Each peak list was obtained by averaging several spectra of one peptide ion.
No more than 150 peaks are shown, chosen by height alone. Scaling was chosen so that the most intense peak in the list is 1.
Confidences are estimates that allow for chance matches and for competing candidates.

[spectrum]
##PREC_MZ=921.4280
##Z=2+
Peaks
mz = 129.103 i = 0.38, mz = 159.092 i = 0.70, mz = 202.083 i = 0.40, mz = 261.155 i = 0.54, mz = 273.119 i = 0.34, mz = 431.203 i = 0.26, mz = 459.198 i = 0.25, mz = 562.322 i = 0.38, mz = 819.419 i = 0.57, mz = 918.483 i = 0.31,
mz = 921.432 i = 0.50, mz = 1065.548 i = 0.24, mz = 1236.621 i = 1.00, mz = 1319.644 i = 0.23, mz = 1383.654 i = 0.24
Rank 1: SGGAWM(ox)GNFVEQSTLNK
Match confidence: secure, 99%
Matched intensity: 100%
Bond coverage: 9 of 16
Species: Escherichia coli
Assigned peaks: y2 = 261.155; y5 = 562.322; y7 = 819.419; y8 = 918.483; y9 = 1065.548; y11 = 1236.621; y12 = 1383.654; b3 = 202.083; b4 = 273.119; b5 = 459.198; y1-18 = 129.103; y12-64 = 1319.644; a5 = 431.203; parent^2+ = 921.432; W immonium = 159.092

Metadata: Species sampled: Escherichia coli. For these spectra the fragmentation method was HCD.